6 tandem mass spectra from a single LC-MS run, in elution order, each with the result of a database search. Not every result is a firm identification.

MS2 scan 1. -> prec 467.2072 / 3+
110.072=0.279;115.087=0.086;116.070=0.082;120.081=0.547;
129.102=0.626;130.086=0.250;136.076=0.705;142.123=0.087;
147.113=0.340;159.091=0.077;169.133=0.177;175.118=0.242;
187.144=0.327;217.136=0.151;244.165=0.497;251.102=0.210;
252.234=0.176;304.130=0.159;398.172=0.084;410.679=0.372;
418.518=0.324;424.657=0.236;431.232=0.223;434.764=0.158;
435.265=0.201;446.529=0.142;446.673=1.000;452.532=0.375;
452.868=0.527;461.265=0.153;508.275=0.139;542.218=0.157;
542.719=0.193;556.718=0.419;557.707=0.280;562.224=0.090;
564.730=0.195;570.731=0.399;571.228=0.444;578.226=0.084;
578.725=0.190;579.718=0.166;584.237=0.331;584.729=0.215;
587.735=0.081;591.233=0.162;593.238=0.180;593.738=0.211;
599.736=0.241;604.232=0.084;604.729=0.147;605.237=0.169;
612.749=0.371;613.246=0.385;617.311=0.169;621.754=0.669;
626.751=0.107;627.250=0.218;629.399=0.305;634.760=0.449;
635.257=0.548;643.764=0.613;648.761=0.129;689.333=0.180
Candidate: LTYYTPDYTPK + a calcium ion in place of two protons (+37.947 Da) (site open)
Certainty: 0.90
Next best: n/a
Precursor neutral mass: 1398.600 Da
Peak annotations:
110.072=0.279 [unassigned];115.087=0.086 [unassigned];116.070=0.082 [unassigned];120.081=0.547 [unassigned];
129.102=0.626 [y1-H2O];130.086=0.250 [y1-NH3];136.076=0.705 [Y immonium];142.123=0.087 [unassigned];
147.113=0.340 [y1];159.091=0.077 [unassigned];169.133=0.177 [unassigned];175.118=0.242 [unassigned];
187.144=0.327 [a2];217.136=0.151 [unassigned];244.165=0.497 [y2];251.102=0.210 [unassigned];
252.234=0.176 [unassigned];304.130=0.159 [unassigned];398.172=0.084 [unassigned];410.679=0.372 [unassigned];
418.518=0.324 [unassigned];424.657=0.236 [unassigned];431.232=0.223 [unassigned];434.764=0.158 [unassigned];
435.265=0.201 [unassigned];446.529=0.142 [unassigned];446.673=1.000 [unassigned];452.532=0.375 [unassigned];
452.868=0.527 [unassigned];461.265=0.153 [unassigned];508.275=0.139 [y4];542.218=0.157 [unassigned];
542.719=0.193 [unassigned];556.718=0.419 [unassigned];557.707=0.280 [unassigned];562.224=0.090 [unassigned];
564.730=0.195 [unassigned];570.731=0.399 [unassigned];571.228=0.444 [unassigned];578.226=0.084 [unassigned];
578.725=0.190 [unassigned];579.718=0.166 [unassigned];584.237=0.331 [y9-H2O^2];584.729=0.215 [y9-NH3^2];
587.735=0.081 [unassigned];591.233=0.162 [unassigned];593.238=0.180 [y9^2];593.738=0.211 [y9^2 iso1];
599.736=0.241 [unassigned];604.232=0.084 [unassigned];604.729=0.147 [unassigned];605.237=0.169 [unassigned];
612.749=0.371 [unassigned];613.246=0.385 [unassigned];617.311=0.169 [unassigned];621.754=0.669 [unassigned];
626.751=0.107 [unassigned];627.250=0.218 [unassigned];629.399=0.305 [unassigned];634.760=0.449 [y10-H2O^2];
635.257=0.548 [y10-NH3^2];643.764=0.613 [y10^2];648.761=0.129 [unassigned];689.333=0.180 [unassigned]

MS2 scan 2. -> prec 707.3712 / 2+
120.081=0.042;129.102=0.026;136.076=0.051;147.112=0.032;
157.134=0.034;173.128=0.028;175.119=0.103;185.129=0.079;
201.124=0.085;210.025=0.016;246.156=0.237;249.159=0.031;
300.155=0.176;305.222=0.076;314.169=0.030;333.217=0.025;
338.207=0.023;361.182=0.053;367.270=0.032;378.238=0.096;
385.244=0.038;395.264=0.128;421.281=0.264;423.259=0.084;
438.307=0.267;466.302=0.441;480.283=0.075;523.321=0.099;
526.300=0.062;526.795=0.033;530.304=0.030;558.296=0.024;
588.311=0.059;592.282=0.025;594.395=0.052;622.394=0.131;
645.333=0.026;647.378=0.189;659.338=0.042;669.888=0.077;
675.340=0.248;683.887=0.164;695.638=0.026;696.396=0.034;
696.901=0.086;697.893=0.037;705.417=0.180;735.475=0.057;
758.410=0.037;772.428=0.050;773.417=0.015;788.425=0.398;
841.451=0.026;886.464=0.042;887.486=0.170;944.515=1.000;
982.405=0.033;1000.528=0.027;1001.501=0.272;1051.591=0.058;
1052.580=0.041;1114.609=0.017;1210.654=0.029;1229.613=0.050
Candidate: LADIN(deam)NLENAGIR
Certainty: 0.85
Next best: n/a
Mods: deamidation on N5; Calculated mass: 1412.7260 Da; Precursor neutral mass: 1412.728 Da
Peak annotations:
120.081=0.042 [unassigned];129.102=0.026 [unassigned];136.076=0.051 [unassigned];147.112=0.032 [unassigned];
157.134=0.034 [a2];173.128=0.028 [unassigned];175.119=0.103 [y1];185.129=0.079 [b2];
201.124=0.085 [unassigned];210.025=0.016 [unassigned];246.156=0.237 [unassigned];249.159=0.031 [unassigned];
300.155=0.176 [b3];305.222=0.076 [unassigned];314.169=0.030 [unassigned];333.217=0.025 [unassigned];
338.207=0.023 [unassigned];361.182=0.053 [unassigned];367.270=0.032 [unassigned];378.238=0.096 [unassigned];
385.244=0.038 [unassigned];395.264=0.128 [unassigned];421.281=0.264 [unassigned];423.259=0.084 [unassigned];
438.307=0.267 [unassigned];466.302=0.441 [unassigned];480.283=0.075 [unassigned];523.321=0.099 [unassigned];
526.300=0.062 [unassigned];526.795=0.033 [unassigned];530.304=0.030 [y5];558.296=0.024 [unassigned];
588.311=0.059 [unassigned];592.282=0.025 [unassigned];594.395=0.052 [unassigned];622.394=0.131 [unassigned];
645.333=0.026 [unassigned];647.378=0.189 [unassigned];659.338=0.042 [unassigned];669.888=0.077 [unassigned];
675.340=0.248 [unassigned];683.887=0.164 [unassigned];695.638=0.026 [unassigned];696.396=0.034 [unassigned];
696.901=0.086 [unassigned];697.893=0.037 [unassigned];705.417=0.180 [unassigned];735.475=0.057 [unassigned];
758.410=0.037 [unassigned];772.428=0.050 [y7];773.417=0.015 [unassigned];788.425=0.398 [unassigned];
841.451=0.026 [unassigned];886.464=0.042 [unassigned];887.486=0.170 [unassigned];944.515=1.000 [unassigned];
982.405=0.033 [unassigned];1000.528=0.027 [unassigned];1001.501=0.272 [y9];1051.591=0.058 [unassigned];
1052.580=0.041 [unassigned];1114.609=0.017 [unassigned];1210.654=0.029 [unassigned];1229.613=0.050 [y11]

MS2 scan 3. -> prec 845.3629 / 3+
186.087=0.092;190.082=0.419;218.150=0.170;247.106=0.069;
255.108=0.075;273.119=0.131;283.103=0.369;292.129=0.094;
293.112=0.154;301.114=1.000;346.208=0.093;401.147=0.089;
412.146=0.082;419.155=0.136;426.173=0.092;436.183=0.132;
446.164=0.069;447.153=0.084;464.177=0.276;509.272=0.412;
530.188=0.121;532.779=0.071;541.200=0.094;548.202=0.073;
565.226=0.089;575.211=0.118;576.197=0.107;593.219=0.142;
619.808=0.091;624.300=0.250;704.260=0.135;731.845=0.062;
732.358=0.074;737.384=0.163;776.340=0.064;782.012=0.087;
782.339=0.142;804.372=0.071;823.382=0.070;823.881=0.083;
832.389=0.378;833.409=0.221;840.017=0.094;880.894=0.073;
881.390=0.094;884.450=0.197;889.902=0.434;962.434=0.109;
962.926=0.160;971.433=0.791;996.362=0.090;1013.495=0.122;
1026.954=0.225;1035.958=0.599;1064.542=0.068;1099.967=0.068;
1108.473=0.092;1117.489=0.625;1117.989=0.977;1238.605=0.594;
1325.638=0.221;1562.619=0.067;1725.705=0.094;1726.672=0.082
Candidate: N(deam)GQYEYDGGSHSPQEFIDYQAK
Certainty: 0.95
Next best: n/a
Mods: deamidation on N1; Calculated mass: 2533.0670 Da; Precursor neutral mass: 2533.067 Da
Peak annotations:
186.087=0.092 [internal GQ];190.082=0.419 [unassigned];218.150=0.170 [y2];247.106=0.069 [unassigned];
255.108=0.075 [unassigned];273.119=0.131 [a3];283.103=0.369 [b3-H2O];292.129=0.094 [internal QY];
293.112=0.154 [internal YE];301.114=1.000 [b3];346.208=0.093 [y3];401.147=0.089 [unassigned];
412.146=0.082 [unassigned];419.155=0.136 [unassigned];426.173=0.092 [unassigned];436.183=0.132 [a4];
446.164=0.069 [b4-H2O];447.153=0.084 [b4-NH3];464.177=0.276 [b4];509.272=0.412 [y4];
530.188=0.121 [unassigned];532.779=0.071 [unassigned];541.200=0.094 [unassigned];548.202=0.073 [unassigned];
565.226=0.089 [a5];575.211=0.118 [b5-H2O];576.197=0.107 [b5-NH3];593.219=0.142 [b5];
619.808=0.091 [y10^2];624.300=0.250 [y5];704.260=0.135 [unassigned];731.845=0.062 [y12^2];
732.358=0.074 [unassigned];737.384=0.163 [y6];776.340=0.064 [unassigned];782.012=0.087 [unassigned];
782.339=0.142 [unassigned];804.372=0.071 [unassigned];823.382=0.070 [y15-H2O^2];823.881=0.083 [y15-NH3^2];
832.389=0.378 [y15^2];833.409=0.221 [unassigned];840.017=0.094 [unassigned];880.894=0.073 [y16-H2O^2];
881.390=0.094 [y16-NH3^2];884.450=0.197 [y7];889.902=0.434 [y16^2];962.434=0.109 [y17-H2O^2];
962.926=0.160 [y17-NH3^2];971.433=0.791 [y17^2];996.362=0.090 [unassigned];1013.495=0.122 [y8];
1026.954=0.225 [y18-H2O^2];1035.958=0.599 [y18^2];1064.542=0.068 [unassigned];1099.967=0.068 [unassigned];
1108.473=0.092 [y19-H2O^2];1117.489=0.625 [y19^2];1117.989=0.977 [y19^2 iso1];1238.605=0.594 [y10];
1325.638=0.221 [y11];1562.619=0.067 [unassigned];1725.705=0.094 [unassigned];1726.672=0.082 [unassigned]

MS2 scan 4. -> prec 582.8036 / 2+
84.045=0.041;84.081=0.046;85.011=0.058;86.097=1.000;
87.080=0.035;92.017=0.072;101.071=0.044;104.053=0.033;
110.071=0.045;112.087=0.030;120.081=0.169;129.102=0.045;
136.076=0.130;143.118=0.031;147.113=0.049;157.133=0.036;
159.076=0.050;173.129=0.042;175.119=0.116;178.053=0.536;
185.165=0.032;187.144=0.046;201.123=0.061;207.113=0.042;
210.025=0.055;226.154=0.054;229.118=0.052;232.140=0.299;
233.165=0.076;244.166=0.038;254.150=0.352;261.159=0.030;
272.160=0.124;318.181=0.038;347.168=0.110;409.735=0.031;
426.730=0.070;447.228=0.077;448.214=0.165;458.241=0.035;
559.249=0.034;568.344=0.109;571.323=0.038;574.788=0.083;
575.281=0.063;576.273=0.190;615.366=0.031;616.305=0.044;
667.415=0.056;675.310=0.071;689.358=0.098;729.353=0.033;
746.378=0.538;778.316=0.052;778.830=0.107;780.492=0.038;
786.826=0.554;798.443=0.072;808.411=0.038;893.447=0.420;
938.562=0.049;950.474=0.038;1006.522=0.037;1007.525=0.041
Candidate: GTIFGLQTN(deam)GR
Certainty: 0.99
Next best: n/a
Mods: deamidation on N9; Calculated mass: 1163.5935 Da; Precursor neutral mass: 1163.593 Da
Peak annotations:
84.045=0.041 [Q-NH3 immonium];84.081=0.046 [unassigned];85.011=0.058 [unassigned];86.097=1.000 [L/I immonium];
87.080=0.035 [unassigned];92.017=0.072 [unassigned];101.071=0.044 [Q immonium];104.053=0.033 [unassigned];
110.071=0.045 [unassigned];112.087=0.030 [R-NH3 immonium];120.081=0.169 [F immonium];129.102=0.045 [unassigned];
136.076=0.130 [unassigned];143.118=0.031 [unassigned];147.113=0.049 [unassigned];157.133=0.036 [unassigned];
159.076=0.050 [b2];173.129=0.042 [unassigned];175.119=0.116 [y1];178.053=0.536 [unassigned];
185.165=0.032 [unassigned];187.144=0.046 [unassigned];201.123=0.061 [unassigned];207.113=0.042 [unassigned];
210.025=0.055 [unassigned];226.154=0.054 [unassigned];229.118=0.052 [unassigned];232.140=0.299 [y2];
233.165=0.076 [internal IF-CO];244.166=0.038 [a3];254.150=0.352 [b3-H2O];261.159=0.030 [internal IF];
272.160=0.124 [b3];318.181=0.038 [internal IFG];347.168=0.110 [y3];409.735=0.031 [unassigned];
426.730=0.070 [unassigned];447.228=0.077 [y8^2];448.214=0.165 [y4];458.241=0.035 [b5-H2O];
559.249=0.034 [y5-NH3];568.344=0.109 [unassigned];571.323=0.038 [b6-H2O];574.788=0.083 [unassigned];
575.281=0.063 [unassigned];576.273=0.190 [y5];615.366=0.031 [unassigned];616.305=0.044 [unassigned];
667.415=0.056 [unassigned];675.310=0.071 [unassigned];689.358=0.098 [y6];729.353=0.033 [y7-NH3];
746.378=0.538 [y7];778.316=0.052 [unassigned];778.830=0.107 [unassigned];780.492=0.038 [unassigned];
786.826=0.554 [unassigned];798.443=0.072 [unassigned];808.411=0.038 [unassigned];893.447=0.420 [y8];
938.562=0.049 [unassigned];950.474=0.038 [unassigned];1006.522=0.037 [y9];1007.525=0.041 [y9 iso1]

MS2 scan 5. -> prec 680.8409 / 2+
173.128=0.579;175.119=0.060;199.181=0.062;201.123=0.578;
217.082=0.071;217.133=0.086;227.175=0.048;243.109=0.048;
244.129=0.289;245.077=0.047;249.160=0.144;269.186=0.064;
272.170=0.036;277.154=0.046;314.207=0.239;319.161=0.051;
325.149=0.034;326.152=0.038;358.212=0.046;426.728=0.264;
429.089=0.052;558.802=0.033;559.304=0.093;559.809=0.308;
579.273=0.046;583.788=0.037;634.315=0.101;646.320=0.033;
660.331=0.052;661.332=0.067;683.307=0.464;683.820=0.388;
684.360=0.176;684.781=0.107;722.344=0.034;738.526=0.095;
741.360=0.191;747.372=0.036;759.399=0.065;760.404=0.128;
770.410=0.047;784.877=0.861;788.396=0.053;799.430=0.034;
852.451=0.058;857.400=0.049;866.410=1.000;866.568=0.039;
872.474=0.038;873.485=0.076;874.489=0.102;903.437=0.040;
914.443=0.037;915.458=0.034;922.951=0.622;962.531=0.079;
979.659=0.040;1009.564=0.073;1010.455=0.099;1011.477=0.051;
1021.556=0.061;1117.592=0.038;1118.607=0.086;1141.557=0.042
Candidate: unknown
Precursor neutral mass: 1359.667 Da

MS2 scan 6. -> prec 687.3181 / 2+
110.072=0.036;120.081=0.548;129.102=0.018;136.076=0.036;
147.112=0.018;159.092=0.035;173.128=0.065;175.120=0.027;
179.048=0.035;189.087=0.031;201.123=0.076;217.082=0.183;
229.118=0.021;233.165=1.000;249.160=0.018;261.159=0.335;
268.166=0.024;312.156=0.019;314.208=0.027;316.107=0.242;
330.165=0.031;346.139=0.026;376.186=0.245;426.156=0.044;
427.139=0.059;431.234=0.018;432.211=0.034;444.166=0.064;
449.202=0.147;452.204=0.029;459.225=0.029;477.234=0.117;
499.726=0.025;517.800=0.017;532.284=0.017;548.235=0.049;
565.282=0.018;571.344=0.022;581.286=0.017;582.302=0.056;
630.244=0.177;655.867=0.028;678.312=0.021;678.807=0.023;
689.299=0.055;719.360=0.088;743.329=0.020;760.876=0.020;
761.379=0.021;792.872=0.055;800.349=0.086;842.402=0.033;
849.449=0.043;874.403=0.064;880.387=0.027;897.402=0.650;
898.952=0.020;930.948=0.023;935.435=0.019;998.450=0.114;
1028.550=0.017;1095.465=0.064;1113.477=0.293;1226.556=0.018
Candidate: FIDTPGIWQHC(cam)
Certainty: 0.99
Next best: n/a
Mods: carbamidomethylation on C11; Calculated mass: 1372.6234 Da; Precursor neutral mass: 1372.622 Da
Peak annotations:
110.072=0.036 [H immonium];120.081=0.548 [F immonium];129.102=0.018 [unassigned];136.076=0.036 [unassigned];
147.112=0.018 [unassigned];159.092=0.035 [W immonium];173.128=0.065 [unassigned];175.120=0.027 [unassigned];
179.048=0.035 [y1];189.087=0.031 [internal DT-CO];201.123=0.076 [internal ID-CO];217.082=0.183 [internal DT];
229.118=0.021 [internal ID];233.165=1.000 [a2];249.160=0.018 [unassigned];261.159=0.335 [b2];
268.166=0.024 [internal PGI];312.156=0.019 [internal IDT-H2O];314.208=0.027 [unassigned];316.107=0.242 [y2];
330.165=0.031 [internal IDT];346.139=0.026 [unassigned];376.186=0.245 [b3];426.156=0.044 [y3-H2O];
427.139=0.059 [y3-NH3];431.234=0.018 [unassigned];432.211=0.034 [unassigned];444.166=0.064 [y3];
449.202=0.147 [y7^2];452.204=0.029 [internal WQH];459.225=0.029 [b4-H2O];477.234=0.117 [b4];
499.726=0.025 [y8^2];517.800=0.017 [unassigned];532.284=0.017 [unassigned];548.235=0.049 [y9-H2O^2];
565.282=0.018 [unassigned];571.344=0.022 [unassigned];581.286=0.017 [unassigned];582.302=0.056 [internal PGIWQ];
630.244=0.177 [y4];655.867=0.028 [unassigned];678.312=0.021 [parent-H2O^2];678.807=0.023 [parent-NH3^2];
689.299=0.055 [unassigned];719.360=0.088 [internal PGIWQH];743.329=0.020 [y5];760.876=0.020 [unassigned];
761.379=0.021 [unassigned];792.872=0.055 [unassigned];800.349=0.086 [y6];842.402=0.033 [unassigned];
849.449=0.043 [unassigned];874.403=0.064 [unassigned];880.387=0.027 [unassigned];897.402=0.650 [y7];
898.952=0.020 [unassigned];930.948=0.023 [unassigned];935.435=0.019 [unassigned];998.450=0.114 [y8];
1028.550=0.017 [unassigned];1095.465=0.064 [y9-H2O];1113.477=0.293 [y9];1226.556=0.018 [y10]

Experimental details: The sample derives from Synechocystis sp. PCC 6803 substr. GT-S. Phycobilisome core was cross-linked with BS3-H12/D12 (10-, 50- or 100-fold excess), quenched with Tris, desalted and acetone precipitated. It was reduced with TCEP, alkylated with iodoacetamide and digested with Lys-C and trypsin, then analysed by LC-MS/MS on a Q Exactive HF. Conditions of this sample: treatment: BS3 chemical cross-linking. enzyme=trypsin. Mass spectrometer: Q Exactive HF.